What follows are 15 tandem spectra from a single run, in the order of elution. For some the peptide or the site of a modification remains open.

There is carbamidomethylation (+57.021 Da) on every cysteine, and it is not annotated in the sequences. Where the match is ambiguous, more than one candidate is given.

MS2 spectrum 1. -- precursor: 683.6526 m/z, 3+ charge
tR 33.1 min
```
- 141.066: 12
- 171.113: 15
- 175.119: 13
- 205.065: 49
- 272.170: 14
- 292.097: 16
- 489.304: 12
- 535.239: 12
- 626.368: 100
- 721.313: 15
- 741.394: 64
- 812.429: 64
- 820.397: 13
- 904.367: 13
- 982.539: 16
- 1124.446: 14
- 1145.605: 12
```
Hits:
1. HGEHQDAEYGLADGPLSPR (probable, 90%)
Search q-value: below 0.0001
Peak assignments: y(1) at 175.119; y(2) at 272.170; y(6) at 626.368; y(7) at 741.394; y(8) at 812.429; y(10) at 982.539; y(11) at 1145.605; b(8) at 904.367; b(10) at 1124.446; GL internal at 171.113

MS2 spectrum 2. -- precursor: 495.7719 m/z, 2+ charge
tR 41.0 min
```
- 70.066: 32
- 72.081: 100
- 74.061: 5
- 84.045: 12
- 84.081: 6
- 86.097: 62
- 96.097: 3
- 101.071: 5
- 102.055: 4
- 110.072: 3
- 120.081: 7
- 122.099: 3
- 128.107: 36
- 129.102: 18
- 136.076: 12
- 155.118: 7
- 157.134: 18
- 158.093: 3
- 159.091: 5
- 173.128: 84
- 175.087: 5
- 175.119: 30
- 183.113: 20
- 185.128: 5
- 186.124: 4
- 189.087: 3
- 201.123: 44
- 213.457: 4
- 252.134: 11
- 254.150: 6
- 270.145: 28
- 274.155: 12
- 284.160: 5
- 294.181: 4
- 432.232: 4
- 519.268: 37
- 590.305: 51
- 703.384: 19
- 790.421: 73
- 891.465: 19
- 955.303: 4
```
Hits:
1. VTSLASAWR (confident, 99%)
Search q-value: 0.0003
Peak assignments: y(1) at 175.119; y(3) at 432.232; y(4) at 519.268; y(5) at 590.305; y(6) at 703.384; y(7) at 790.421; y(8) at 891.465; b(2) at 201.123; y(1)-NH3 at 158.093; b(2)-H2O at 183.113; b(3)-H2O at 270.145; a(2) at 173.128; LA-CO internal at 157.134; LA internal at 185.128; TS internal at 189.087; Imm-V at 72.081; Imm-T at 74.061; Imm-L/I at 86.097; Imm-W at 159.091

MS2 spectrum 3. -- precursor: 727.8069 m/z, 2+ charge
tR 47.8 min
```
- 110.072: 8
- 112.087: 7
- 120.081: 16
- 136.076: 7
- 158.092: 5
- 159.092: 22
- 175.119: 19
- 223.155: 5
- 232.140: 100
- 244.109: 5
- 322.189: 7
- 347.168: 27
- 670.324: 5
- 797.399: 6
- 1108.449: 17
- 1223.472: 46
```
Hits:
1. WGMDFAREDDGR (probable, 90%)
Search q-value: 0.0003
Peak assignments: y(1) at 175.119; y(2) at 232.140; y(3) at 347.168; b(2) at 244.109; b(9) at 1108.449; b(10) at 1223.472; y(1)-NH3 at 158.092; Imm-R-NH3 at 112.087; Imm-F at 120.081; Imm-W at 159.092

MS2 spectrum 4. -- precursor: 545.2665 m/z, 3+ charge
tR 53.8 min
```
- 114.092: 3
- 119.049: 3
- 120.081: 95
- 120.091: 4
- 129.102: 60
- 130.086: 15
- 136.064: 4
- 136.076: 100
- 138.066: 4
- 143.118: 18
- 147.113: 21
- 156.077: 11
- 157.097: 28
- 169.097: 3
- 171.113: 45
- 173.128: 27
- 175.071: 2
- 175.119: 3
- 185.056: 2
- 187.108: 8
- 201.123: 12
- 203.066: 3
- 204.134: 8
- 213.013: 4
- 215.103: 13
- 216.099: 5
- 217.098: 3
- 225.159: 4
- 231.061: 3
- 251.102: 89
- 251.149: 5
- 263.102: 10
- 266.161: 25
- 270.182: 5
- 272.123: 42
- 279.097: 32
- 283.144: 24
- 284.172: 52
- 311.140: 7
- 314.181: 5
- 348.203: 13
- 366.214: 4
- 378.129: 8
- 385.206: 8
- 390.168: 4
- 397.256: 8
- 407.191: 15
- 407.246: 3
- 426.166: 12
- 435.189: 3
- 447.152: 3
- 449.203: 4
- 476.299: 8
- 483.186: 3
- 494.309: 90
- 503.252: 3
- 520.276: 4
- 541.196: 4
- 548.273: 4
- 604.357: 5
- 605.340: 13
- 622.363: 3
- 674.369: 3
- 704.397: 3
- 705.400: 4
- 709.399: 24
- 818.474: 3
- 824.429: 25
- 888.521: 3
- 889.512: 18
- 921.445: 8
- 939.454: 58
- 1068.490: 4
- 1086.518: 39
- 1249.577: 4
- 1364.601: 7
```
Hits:
1. LGVDYFDDSQPLHK (confident, 99%)
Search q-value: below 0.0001
Peak assignments: y(1) at 147.113; y(2) at 284.172; y(3) at 397.256; y(4) at 494.309; y(5) at 622.363; y(6) at 709.399; y(7) at 824.429; y(8) at 939.454; y(9) at 1086.518; y(10) at 1249.577; y(11) at 1364.601; b(2) at 171.113; b(3) at 270.182; b(4) at 385.206; b(5) at 548.273; y(1)-H2O at 129.102; y(1)-NH3 at 130.086; y(2)-H2O at 266.161; y(4)-H2O at 476.299; y(5)-NH3 at 605.340; y(8)-H2O at 921.445; a(2) at 143.118; a(5) at 520.276; GV internal at 157.097; DS-CO internal at 175.071; DS-H2O internal at 185.056; VD-CO internal at 187.108; DS internal at 203.066; VD internal at 215.103; SQ internal at 216.099; DD internal at 231.061; DY-CO internal at 251.102; LH internal at 251.149; FD internal at 263.102; GVD internal at 272.123; DY internal at 279.097; YF-CO internal at 283.144; YF internal at 311.140; PLH internal at 348.203; FDD internal at 378.129; DYF internal at 426.166; GVDY internal at 435.189; DYFD internal at 541.196; Imm-F at 120.081; Imm-Y at 136.076

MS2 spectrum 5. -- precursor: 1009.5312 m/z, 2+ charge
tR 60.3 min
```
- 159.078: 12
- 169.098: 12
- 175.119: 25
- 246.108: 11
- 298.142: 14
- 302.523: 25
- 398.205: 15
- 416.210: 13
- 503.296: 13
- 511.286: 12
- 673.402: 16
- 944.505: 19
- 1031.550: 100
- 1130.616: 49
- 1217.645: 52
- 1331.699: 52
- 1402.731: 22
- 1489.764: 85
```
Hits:
1. GLTGSISANSVSGDVAVTGAVR (confident, 99%)
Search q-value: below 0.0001
Peak assignments: y(1) at 175.119; y(5) at 503.296; y(7) at 673.402; y(10) at 944.505; y(11) at 1031.550; y(12) at 1130.616; y(13) at 1217.645; y(14) at 1331.699; y(15) at 1402.731; y(16) at 1489.764; b(5) at 416.210; b(5)-H2O at 398.205; b(6)-H2O at 511.286; TG internal at 159.078; TGS internal at 246.108

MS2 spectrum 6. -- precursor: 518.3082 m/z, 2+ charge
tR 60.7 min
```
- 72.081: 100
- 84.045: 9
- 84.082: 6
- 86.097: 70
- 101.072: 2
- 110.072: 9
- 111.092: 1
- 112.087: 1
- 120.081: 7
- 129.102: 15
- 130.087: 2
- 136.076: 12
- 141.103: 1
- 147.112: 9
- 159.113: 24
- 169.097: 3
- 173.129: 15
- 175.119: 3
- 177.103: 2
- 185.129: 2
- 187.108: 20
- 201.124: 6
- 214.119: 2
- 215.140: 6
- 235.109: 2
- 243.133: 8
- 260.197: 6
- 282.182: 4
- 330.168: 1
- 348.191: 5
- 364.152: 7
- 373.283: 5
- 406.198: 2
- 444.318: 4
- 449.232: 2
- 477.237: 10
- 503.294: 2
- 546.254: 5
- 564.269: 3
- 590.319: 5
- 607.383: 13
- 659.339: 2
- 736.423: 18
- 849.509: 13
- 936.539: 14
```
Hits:
1. VSIEYALIK (confident, 99%)
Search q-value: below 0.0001
Peak assignments: y(1) at 147.112; y(2) at 260.197; y(3) at 373.283; y(4) at 444.318; y(5) at 607.383; y(6) at 736.423; y(7) at 849.509; y(8) at 936.539; b(2) at 187.108; y(1)-H2O at 129.102; y(1)-NH3 at 130.087; b(2)-H2O at 169.097; b(3)-H2O at 282.182; a(2) at 159.113; SI-CO internal at 173.129; AL internal at 185.129; SI internal at 201.124; IE-CO internal at 215.140; YA internal at 235.109; IE internal at 243.133; SIE internal at 330.168; YAL internal at 348.191; EYA internal at 364.152; IEY internal at 406.198; IEYA internal at 477.237; Imm-V at 72.081; Imm-E-H2O at 84.045; Imm-K-NH3 at 84.082; Imm-L/I at 86.097; Imm-Y at 136.076

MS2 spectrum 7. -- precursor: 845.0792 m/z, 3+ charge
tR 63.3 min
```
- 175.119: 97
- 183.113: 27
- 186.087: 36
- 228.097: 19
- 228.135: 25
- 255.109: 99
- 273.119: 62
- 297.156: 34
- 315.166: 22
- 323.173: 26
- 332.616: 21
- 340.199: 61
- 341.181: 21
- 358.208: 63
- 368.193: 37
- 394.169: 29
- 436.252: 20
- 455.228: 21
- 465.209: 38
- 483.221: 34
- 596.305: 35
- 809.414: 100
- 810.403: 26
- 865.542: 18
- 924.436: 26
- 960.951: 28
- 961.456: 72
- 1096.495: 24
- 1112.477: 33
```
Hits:
1. GGASLNLPDEEVVRGDDGTYAIER (probable, 90%)
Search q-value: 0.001
Peak assignments: y(1) at 175.119; y(7) at 809.414; y(8) at 924.436; y(10) at 1096.495; y(17)^2 at 960.951; b(3) at 186.087; b(4) at 273.119; b(4)-H2O at 255.109; b(5)-H2O at 368.193; b(6)-NH3 at 483.221; b(7)-NH3 at 596.305; LN internal at 228.135; SLN-H2O internal at 297.156; SLN internal at 315.166

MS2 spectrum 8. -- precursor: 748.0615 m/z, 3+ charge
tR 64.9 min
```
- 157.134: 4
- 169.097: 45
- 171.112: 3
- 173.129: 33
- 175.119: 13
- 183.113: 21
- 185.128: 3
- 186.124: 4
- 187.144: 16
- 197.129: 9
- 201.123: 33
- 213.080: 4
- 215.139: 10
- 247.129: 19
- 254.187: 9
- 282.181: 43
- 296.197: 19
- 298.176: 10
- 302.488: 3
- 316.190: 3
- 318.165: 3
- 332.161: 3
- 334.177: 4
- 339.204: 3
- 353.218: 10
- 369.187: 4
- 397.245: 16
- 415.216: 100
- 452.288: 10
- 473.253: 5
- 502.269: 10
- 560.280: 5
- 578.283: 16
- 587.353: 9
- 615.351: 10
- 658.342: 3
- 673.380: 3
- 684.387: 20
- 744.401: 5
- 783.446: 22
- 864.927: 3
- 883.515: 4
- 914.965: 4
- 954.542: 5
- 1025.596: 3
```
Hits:
1. VTLTVADLDGEREVALSSPNR (probable, 90%)
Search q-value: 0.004
Peak assignments: y(1) at 175.119; y(4) at 473.253; y(5) at 560.280; y(7) at 744.401; y(16)^2 at 864.927; b(2) at 201.123; y(3)-NH3 at 369.187; b(2)-H2O at 183.113; b(3)-H2O at 296.197; b(4)-H2O at 397.245; a(2) at 173.129; TLT-H2O internal at 298.176; TLT internal at 316.190

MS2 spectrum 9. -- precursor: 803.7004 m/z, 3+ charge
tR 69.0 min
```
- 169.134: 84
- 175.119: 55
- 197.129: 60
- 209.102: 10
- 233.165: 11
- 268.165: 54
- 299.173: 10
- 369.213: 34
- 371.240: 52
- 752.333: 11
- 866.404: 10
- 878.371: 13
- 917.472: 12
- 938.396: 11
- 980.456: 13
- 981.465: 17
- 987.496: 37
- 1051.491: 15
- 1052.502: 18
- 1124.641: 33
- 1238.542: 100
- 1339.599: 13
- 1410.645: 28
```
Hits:
1. AHTQANEWCFIANSM(+15.99)NFPVR (probable, 90%)
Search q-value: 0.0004
Peak assignments: y(1) at 175.119; y(3) at 371.240; y(7) at 866.404; y(8) at 980.456; y(9) at 1051.491; b(2) at 209.102; b(7) at 752.333; b(8) at 938.396; y(9)-CH4SO at 987.496; y(8)+i at 981.465; y(9)+i at 1052.502

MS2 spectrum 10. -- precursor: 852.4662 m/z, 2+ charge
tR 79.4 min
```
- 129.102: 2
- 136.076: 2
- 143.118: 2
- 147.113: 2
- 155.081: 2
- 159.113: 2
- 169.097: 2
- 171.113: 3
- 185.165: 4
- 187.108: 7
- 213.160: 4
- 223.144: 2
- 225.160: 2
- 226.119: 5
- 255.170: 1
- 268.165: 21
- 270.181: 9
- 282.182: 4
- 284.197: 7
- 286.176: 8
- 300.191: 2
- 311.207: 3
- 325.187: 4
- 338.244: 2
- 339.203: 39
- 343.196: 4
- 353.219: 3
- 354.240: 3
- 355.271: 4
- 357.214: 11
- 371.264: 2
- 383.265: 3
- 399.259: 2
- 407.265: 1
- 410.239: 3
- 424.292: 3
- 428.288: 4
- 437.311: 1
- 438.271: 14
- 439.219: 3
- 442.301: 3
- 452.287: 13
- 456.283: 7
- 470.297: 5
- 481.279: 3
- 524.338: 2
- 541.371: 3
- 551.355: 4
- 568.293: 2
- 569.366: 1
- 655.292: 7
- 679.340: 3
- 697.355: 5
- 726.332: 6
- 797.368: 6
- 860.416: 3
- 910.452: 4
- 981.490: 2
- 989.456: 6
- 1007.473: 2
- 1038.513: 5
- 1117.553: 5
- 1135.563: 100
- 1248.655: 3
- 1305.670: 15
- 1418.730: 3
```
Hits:
1. VSVIGLPGALAASEYEK (possible, 50%)
2. VSVIGIPGALAASEYEK (possible, 50%)
These differ only by I and L, which have the same mass.
Peak assignments, assuming the first: y(1) at 147.113; y(3) at 439.219; y(5) at 655.292; y(6) at 726.332; y(7) at 797.368; y(8) at 910.452; y(9) at 981.490; y(10) at 1038.513; y(11) at 1135.563; y(12) at 1248.655; y(13) at 1305.670; b(2) at 187.108; b(3) at 286.176; b(4) at 399.259; b(5) at 456.283; b(6) at 569.366; y(1)-H2O at 129.102; y(11)-H2O at 1117.553; b(2)-H2O at 169.097; b(3)-H2O at 268.165; b(5)-H2O at 438.271; b(6)-H2O at 551.355; a(2) at 159.113; a(4) at 371.264; a(5) at 428.288; a(6) at 541.371; IG-CO internal at 143.118; PG internal at 155.081; IG internal at 171.113; VI-CO internal at 185.165; VI internal at 213.160; PGA internal at 226.119; VIG internal at 270.181; SVI-H2O internal at 282.182; IGL internal at 284.197; SVI internal at 300.191; GLPG internal at 325.187; LPGA internal at 339.203; LAAS internal at 343.196; SVIG internal at 357.214; VIGL internal at 383.265; PGALA internal at 410.239; PGALAA internal at 481.279; Imm-Y at 136.076

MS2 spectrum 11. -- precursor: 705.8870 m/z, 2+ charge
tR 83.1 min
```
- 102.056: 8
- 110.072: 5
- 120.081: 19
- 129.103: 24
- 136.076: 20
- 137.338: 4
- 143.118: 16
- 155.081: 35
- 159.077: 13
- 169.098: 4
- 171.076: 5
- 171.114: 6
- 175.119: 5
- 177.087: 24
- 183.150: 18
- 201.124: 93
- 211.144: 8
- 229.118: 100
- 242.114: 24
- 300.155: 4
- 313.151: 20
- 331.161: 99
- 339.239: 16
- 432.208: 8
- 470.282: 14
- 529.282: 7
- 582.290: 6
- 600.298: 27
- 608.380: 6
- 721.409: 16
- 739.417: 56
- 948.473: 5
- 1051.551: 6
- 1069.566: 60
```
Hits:
1. DLIPLKMPATPGSA (probable, 90%)
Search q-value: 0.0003
Peak assignments: y(2) at 177.087; y(4) at 331.161; y(5) at 432.208; y(7) at 600.298; y(11) at 1069.566; b(2) at 229.118; y(2)-H2O at 159.077; y(4)-H2O at 313.151; y(7)-H2O at 582.290; y(11)-H2O at 1051.551; a(2) at 201.124; PG internal at 155.081; PA internal at 169.098; IP-CO internal at 183.150; IP internal at 211.144; PGS internal at 242.114; PLK internal at 339.239; PLKM internal at 470.282

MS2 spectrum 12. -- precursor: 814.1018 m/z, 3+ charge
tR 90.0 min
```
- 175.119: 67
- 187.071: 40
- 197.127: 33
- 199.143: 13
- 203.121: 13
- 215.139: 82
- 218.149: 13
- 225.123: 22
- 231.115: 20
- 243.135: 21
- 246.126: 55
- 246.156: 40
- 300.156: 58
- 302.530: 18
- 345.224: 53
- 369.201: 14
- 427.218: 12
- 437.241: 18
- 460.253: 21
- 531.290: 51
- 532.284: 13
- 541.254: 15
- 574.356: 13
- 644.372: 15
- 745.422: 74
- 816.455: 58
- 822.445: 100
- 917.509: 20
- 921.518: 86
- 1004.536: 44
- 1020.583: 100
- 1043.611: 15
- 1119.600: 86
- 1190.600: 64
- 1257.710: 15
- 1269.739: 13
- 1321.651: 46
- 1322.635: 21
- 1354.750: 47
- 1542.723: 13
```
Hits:
1. RPAAPLTDVVVMADSTATIADVAR (confident, 99%)
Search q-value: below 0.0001
Peak assignments: y(1) at 175.119; y(2) at 246.156; y(3) at 345.224; y(4) at 460.253; y(5) at 531.290; y(6) at 644.372; y(7) at 745.422; y(8) at 816.455; y(9) at 917.509; y(10) at 1004.536; y(12) at 1190.600; y(13) at 1321.651; b(8) at 822.445; b(9) at 921.518; b(10) at 1020.583; AD internal at 187.071; LT-H2O internal at 197.127; VV internal at 199.143; VM-CO internal at 203.121; LT internal at 215.139; VM internal at 231.115; IAD internal at 300.156; PLTD internal at 427.218

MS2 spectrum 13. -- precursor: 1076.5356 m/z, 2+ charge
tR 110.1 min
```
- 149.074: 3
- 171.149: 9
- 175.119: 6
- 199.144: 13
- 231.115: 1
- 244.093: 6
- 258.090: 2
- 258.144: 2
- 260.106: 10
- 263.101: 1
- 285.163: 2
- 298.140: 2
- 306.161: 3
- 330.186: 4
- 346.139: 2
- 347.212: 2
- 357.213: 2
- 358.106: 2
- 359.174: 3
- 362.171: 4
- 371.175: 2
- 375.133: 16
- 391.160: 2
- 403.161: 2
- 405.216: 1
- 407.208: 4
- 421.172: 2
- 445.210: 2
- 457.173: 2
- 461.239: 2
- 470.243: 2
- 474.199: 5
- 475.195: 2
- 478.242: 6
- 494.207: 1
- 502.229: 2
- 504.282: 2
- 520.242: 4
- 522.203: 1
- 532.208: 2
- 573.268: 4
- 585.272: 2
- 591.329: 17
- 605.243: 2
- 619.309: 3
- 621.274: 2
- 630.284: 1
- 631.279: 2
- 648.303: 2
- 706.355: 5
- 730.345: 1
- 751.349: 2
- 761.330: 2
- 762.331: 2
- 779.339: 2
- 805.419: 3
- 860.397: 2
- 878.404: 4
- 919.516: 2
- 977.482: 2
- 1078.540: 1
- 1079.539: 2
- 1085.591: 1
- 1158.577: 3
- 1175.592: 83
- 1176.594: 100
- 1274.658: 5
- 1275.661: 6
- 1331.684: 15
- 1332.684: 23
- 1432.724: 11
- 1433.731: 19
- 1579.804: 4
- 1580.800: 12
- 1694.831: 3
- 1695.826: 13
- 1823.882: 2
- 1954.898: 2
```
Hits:
1. VVMQDFTGVPCIVDLATMR (confident, 99%)
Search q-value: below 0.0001
Peak assignments: y(1) at 175.119; y(2) at 306.161; y(3) at 407.208; y(4) at 478.242; y(5) at 591.329; y(6) at 706.355; y(7) at 805.419; y(9) at 1078.540; y(10) at 1175.592; y(11) at 1274.658; y(12) at 1331.684; y(13) at 1432.724; y(14) at 1579.804; y(15) at 1694.831; b(2) at 199.144; b(3) at 330.186; b(5) at 573.268; b(8) at 878.404; b(9) at 977.482; y(10)-NH3 at 1158.577; b(8)-H2O at 860.397; a(2) at 171.149; VM internal at 231.115; QD internal at 244.093; PC internal at 258.090; TGV internal at 258.144; MQ internal at 260.106; DF internal at 263.101; VMQ internal at 359.174; PCI internal at 371.175; MQD internal at 375.133; QDF internal at 391.160; FTGV internal at 405.216; DFTG internal at 421.172; VPCI internal at 470.243; VMQD internal at 474.199; MQDF internal at 522.203; PCIVD internal at 585.272; y(9)+i at 1079.539; y(10)+i at 1176.594; y(11)+i at 1275.661; y(12)+i at 1332.684

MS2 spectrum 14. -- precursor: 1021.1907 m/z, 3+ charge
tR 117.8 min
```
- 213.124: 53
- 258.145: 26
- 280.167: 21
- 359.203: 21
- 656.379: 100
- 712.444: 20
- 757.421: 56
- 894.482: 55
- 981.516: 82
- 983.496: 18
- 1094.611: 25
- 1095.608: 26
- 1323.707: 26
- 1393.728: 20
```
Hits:
1. SAVPSLTEFEHAAQSLAEVISHTPSLPSR (probable, 90%)
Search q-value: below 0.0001
Peak assignments: y(3) at 359.203; y(5)^2 at 280.167; y(6) at 656.379; y(7) at 757.421; y(8) at 894.482; y(9) at 981.516; y(10) at 1094.611; y(13) at 1393.728; b(3) at 258.145; y(10)+i at 1095.608

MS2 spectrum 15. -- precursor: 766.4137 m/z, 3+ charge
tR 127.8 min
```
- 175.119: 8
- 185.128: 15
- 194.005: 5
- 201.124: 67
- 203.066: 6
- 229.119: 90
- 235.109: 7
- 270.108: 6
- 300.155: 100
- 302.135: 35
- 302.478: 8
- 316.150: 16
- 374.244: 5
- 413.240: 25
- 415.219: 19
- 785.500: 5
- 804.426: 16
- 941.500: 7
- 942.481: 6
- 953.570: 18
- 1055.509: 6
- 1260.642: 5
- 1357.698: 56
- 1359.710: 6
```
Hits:
1. DLALLSDVLPTAFHGLMEAGVK (probable, 90%)
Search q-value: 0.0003
Peak assignments: y(4) at 374.244; y(8) at 804.426; y(9) at 941.500; y(12) at 1260.642; y(13) at 1357.698; b(2) at 229.119; b(3) at 300.155; b(4) at 413.240; a(2) at 201.124; LA internal at 185.128; SD internal at 203.066; SDV internal at 302.135; LSD internal at 316.150; LSDV internal at 415.219

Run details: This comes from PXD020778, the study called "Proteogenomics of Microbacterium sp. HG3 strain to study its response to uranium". The sample under study is from Microbacterium sp. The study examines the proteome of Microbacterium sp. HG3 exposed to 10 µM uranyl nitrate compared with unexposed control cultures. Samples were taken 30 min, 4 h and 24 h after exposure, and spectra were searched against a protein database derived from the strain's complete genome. The sample: strain: HG3. Digestion was done with trypsin. MS/MS acquired on Q Exactive HF.